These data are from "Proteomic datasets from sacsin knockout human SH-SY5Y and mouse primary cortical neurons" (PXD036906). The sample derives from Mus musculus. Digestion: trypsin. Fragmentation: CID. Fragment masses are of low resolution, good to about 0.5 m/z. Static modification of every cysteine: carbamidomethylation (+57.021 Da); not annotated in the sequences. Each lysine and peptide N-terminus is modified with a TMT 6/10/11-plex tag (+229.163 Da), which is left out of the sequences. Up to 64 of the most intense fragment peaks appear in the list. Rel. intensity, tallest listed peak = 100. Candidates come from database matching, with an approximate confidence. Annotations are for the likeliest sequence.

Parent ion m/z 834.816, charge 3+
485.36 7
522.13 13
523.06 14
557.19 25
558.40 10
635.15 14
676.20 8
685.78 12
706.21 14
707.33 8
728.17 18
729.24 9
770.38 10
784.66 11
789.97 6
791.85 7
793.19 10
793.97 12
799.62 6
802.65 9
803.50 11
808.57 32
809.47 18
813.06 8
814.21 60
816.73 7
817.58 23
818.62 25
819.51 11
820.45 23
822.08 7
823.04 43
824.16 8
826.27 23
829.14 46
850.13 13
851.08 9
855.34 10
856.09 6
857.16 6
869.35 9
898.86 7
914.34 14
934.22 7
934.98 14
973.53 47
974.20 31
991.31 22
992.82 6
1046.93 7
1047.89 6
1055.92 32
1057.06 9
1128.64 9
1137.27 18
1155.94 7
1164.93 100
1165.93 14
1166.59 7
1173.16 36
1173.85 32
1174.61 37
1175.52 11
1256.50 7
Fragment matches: y5 (557.19); y6 (914.34); y8 (1128.64); y9 (1256.50); y10++ (685.78); y14++ (855.34); y15++ (898.86); y17++ (991.31); y18++ (1055.92); b2 (522.13); b3 (635.15); b4 (706.21); b5 (793.19); b6 (850.13); b14++ (973.53); b18++ (1164.93); b4 13C (707.33); b6 13C (851.08)
Matches:
1) YEIASGPVSLQTLKPVADR (99%)
Modified residues: only the fixed ones; Chemical formula: C107[13C]8H190N26[15N]2O33; Intensity explained: 33%; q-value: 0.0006; Source protein: WD repeat-containing protein WRAP73 (Wrap73, Q9JM98); Species: Mus musculus; Neutral mass: 2501.426 Da